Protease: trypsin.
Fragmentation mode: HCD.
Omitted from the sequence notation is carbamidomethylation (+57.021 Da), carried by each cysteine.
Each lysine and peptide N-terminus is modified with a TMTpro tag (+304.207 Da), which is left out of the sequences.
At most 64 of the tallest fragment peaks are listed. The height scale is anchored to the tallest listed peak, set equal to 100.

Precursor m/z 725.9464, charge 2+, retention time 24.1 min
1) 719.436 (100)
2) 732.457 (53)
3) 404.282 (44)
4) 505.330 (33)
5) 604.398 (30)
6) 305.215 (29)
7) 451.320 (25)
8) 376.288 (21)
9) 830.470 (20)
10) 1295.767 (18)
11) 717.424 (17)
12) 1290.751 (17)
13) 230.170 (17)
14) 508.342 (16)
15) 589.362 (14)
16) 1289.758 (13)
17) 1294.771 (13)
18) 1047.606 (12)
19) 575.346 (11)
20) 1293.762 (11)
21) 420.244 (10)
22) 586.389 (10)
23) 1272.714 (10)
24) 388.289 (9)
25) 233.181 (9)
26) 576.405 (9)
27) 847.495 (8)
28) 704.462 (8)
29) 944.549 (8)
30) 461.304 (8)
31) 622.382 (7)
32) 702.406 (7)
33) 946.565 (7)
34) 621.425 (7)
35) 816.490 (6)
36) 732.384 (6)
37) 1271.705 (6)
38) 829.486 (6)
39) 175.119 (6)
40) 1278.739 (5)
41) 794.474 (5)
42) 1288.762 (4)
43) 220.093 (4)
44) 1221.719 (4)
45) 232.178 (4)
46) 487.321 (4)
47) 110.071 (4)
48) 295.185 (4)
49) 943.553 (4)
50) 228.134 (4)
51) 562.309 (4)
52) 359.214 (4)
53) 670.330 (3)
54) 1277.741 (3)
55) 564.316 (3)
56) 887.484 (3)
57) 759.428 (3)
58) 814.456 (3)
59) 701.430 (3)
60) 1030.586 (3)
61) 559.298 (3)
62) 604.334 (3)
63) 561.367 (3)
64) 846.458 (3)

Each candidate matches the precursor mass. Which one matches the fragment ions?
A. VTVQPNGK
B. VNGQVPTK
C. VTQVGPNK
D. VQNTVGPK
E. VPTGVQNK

A

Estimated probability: 99%
Peak identities:
m/z 228.134: internal VQ
m/z 305.215: cleaved tag
m/z 376.288: a1
m/z 404.282: b1
m/z 451.320: y1
m/z 487.321: b2-H2O
m/z 505.330: b2
m/z 508.342: y2
m/z 576.405: a3
m/z 586.389: b3-H2O
m/z 604.398: b3
m/z 622.382: y3
m/z 701.430: y4-H2O
m/z 702.406: y4-NH3
m/z 704.462: a4
m/z 719.436: y4
m/z 732.457: b4
m/z 830.470: y5-NH3
m/z 847.495: y5
m/z 943.553: b6
m/z 946.565: y6
m/z 1030.586: y7-NH3
m/z 1047.606: y7